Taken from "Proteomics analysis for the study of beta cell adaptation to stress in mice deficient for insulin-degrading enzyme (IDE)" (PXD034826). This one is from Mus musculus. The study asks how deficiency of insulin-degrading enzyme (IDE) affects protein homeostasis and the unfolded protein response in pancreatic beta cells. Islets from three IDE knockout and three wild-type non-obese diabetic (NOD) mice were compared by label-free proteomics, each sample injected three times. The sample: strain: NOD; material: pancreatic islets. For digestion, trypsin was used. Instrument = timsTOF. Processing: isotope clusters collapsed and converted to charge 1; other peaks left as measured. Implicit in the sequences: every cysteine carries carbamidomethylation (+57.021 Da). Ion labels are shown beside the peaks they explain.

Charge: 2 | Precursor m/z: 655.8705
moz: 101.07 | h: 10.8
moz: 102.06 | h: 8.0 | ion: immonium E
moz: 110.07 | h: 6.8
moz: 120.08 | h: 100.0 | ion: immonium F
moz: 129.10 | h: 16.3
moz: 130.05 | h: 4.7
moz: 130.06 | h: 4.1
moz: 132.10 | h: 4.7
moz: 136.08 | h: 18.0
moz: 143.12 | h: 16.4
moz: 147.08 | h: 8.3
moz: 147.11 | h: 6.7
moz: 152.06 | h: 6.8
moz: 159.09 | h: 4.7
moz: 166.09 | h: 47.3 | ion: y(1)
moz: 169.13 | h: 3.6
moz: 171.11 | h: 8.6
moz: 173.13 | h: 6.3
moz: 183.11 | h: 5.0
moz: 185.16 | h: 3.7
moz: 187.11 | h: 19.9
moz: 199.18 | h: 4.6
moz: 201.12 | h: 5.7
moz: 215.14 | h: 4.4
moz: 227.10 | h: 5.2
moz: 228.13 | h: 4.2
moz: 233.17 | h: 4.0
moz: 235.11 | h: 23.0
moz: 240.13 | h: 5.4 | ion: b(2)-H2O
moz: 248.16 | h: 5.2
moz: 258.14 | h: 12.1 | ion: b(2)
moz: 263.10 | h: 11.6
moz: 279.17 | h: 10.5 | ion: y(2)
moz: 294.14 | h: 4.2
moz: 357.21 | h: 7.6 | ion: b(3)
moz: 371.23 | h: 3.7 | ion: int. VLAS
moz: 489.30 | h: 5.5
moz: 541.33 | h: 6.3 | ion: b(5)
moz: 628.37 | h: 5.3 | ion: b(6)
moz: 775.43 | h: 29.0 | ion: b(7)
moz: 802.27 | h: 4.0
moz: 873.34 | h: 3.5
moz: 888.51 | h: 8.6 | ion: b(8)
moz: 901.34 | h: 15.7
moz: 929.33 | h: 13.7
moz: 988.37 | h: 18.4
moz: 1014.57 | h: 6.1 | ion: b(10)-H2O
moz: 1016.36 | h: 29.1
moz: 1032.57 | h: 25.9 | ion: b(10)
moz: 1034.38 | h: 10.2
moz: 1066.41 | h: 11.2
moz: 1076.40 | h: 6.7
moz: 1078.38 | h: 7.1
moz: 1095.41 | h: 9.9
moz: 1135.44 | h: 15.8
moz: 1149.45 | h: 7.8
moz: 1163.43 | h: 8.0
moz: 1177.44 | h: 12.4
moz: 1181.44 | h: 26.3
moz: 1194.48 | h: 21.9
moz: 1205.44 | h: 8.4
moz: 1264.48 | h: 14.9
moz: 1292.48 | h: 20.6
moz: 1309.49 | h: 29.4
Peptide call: KEVLASFISGLF - near certain
Modifications: none | Chemical formula: C63H99N13O17 | Theoretical neutral mass: 1309.7282 Da | Precursor error: -1.3 ppm | Bonds covered: 8 of 11 | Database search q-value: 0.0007 | Organism: Mus musculus | Order not fixed by the main ion series: K1-E2, L4-A5, S9-G10